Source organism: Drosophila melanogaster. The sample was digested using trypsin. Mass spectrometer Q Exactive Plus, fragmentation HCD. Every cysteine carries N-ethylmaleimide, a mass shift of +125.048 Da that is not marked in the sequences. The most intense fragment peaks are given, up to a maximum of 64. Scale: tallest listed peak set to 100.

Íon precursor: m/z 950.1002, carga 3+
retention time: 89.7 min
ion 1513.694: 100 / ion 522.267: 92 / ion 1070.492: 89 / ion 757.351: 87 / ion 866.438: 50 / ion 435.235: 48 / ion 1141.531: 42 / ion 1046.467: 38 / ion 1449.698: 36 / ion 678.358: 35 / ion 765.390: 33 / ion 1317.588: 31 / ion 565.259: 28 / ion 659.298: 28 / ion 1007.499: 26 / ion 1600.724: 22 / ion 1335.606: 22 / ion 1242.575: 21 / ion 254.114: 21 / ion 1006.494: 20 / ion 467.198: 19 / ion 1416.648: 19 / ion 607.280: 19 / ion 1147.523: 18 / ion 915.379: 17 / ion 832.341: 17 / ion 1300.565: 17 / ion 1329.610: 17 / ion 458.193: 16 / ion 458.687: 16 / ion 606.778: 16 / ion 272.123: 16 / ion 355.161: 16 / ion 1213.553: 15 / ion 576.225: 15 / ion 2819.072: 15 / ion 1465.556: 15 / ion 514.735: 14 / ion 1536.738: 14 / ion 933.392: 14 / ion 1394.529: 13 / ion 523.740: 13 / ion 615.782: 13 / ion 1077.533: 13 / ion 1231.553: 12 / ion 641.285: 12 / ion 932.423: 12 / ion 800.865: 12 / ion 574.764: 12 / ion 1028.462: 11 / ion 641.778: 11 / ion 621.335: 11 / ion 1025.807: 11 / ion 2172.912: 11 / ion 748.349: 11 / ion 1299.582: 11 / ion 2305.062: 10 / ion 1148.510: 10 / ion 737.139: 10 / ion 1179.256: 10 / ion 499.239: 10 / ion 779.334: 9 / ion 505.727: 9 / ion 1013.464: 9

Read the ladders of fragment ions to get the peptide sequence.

Neutral mass 2847.279 Da (precursor m/z 950.1002, 3+).

Stepping through the y ions from the C-terminus, beginning from water plus a proton (19.018):
y 435.235: +416.217 = a gap, left open
y 522.267: +87.032 = S
y 621.335: +99.068 = V
y 678.358: +57.023 = G
y 765.390: +87.032 = S
y 866.438: +101.048 = T
y 1013.464: +147.026 = M(+15.99)
y 1070.492: +57.028 = G
y 1141.531: +71.039 = A
y 1242.575: +101.044 = T
y 1329.610: +87.035 = S
y 1416.648: +87.038 = S
y 1513.694: +97.046 = P
y 1600.724: +87.030 = S
What remains between the final y ion and the whole peptide (MH+)? 1247.56 = a gap, left open

b series, N-terminal residue first, counted from a proton (1.007):
b 576.225: +575.218 = a gap, left open
b 832.341: +256.116 = perhaps Q + Q
b 933.392: +101.051 = T
b 1046.467: +113.075 = L/I
b 1147.523: +101.056 = T
b 1335.606: +188.083 = a gap consistent with S + T

Joining the ladders at b 1147.523 and y 1600.724: 101.05 = T

Result: [575.218][256.116]TLTTSPSSTAGM[+15.9949]TSGVS[416.217], incomplete where a mass is shown. I and L are not distinguished.

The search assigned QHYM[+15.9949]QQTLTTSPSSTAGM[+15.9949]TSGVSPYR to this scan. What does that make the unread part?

QHYM[+15.9949] weighs 575.216, for the gap of 575.218.
QQ weighs 256.117, for the gap of 256.116.
PYR weighs 416.217, for the gap of 416.217.
The whole peptide comes to 2847.280 Da, against 2847.279 measured.

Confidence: 0.98
Peak assignments: y3 at 435.235, y4 at 522.267, y5 at 621.335, y6 at 678.358, y7 at 765.390, y8 at 866.438, y9 at 1013.464, y10 at 1070.492, y11 at 1141.531, y12 at 1242.575, y13 at 1329.610, y14 at 1416.648, y15 at 1513.694, y15++ at 757.351, y16 at 1600.724, y16++ at 800.865, b4 at 576.225, b6 at 832.341, b7 at 933.392, b7++ at 467.198, b8 at 1046.467, b8++ at 523.740, b9 at 1147.523, b11 at 1335.606, y10-CH4SO at 1006.494, y11-CH4SO at 1077.533, y15-CH4SO at 1449.698, y16-CH4SO at 1536.738, b7-H2O at 915.379, b7-H2O++ at 458.193, b7-NH3++ at 458.687, b8-H2O at 1028.462, b8-H2O++ at 514.735, b9-H2O++ at 565.259, b10-H2O++ at 615.782, b11-H2O at 1317.588, b11-H2O++ at 659.298, int(SPS-H2O) at 254.114, int(SPS) at 272.123